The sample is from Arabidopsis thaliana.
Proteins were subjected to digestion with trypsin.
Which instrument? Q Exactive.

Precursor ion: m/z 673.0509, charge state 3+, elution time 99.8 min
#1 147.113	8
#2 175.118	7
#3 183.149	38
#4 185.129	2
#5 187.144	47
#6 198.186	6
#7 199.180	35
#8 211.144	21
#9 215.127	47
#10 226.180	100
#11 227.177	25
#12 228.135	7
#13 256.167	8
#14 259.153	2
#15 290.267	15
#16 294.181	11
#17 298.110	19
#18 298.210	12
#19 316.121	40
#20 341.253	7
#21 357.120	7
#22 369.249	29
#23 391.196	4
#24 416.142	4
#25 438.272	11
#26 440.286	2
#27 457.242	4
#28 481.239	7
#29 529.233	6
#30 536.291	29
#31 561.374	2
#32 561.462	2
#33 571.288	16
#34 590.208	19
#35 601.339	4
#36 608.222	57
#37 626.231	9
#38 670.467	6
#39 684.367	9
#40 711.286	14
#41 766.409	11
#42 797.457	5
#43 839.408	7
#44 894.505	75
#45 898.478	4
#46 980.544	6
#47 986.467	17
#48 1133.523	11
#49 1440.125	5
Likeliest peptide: LLAAIANDDILPILNYFK - 0.99
Modified residues: none | Theoretical neutral mass: 2016.1296 Da | Mass error: +0.6 ppm | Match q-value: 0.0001 | Neutral mass: 2016.131 Da | Stretches of unproven order: I5-L11
What each peak is:
894.505: y7
199.180: a2
369.249: b4
227.177: b2
571.288: y4
298.210: b3
294.181: y2
438.272: internal-PILN
684.367: y5
147.113: y1
256.167: internal-LAA
341.253: a4
797.457: y6
457.242: y3
416.142: internal-ANDD
391.196: internal-LNY